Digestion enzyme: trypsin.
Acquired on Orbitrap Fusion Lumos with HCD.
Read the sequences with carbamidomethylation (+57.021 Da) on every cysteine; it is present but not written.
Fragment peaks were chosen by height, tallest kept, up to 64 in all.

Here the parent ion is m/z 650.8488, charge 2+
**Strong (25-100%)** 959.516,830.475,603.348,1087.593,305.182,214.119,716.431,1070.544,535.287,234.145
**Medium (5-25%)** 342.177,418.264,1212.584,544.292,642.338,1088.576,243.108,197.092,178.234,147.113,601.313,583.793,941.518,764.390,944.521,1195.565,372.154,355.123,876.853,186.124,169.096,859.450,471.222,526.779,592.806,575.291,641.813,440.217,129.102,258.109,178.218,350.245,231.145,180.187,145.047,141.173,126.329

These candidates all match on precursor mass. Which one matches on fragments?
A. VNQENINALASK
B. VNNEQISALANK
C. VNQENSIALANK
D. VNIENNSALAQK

A

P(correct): 0.99
Peaks accounted for: y9 (959.516), y8 (830.475), y6 (603.348), y3 (305.182), b2 (214.119), y7 (716.431), y10-NH3 (1070.544), y10-H2O^2+ (535.287), y2 (234.145), b3 (342.177), y4 (418.264), y10^2+ (544.292), precursor-NH3^2+ (642.338), NQ internal (243.108), b2-NH3 (197.092), y1 (147.113), y11^2+ (601.313), NQE internal (372.154), a2 (186.124), b4 (471.222), y11-NH3^2+ (592.806), y1-H2O (129.102), QE internal (258.109)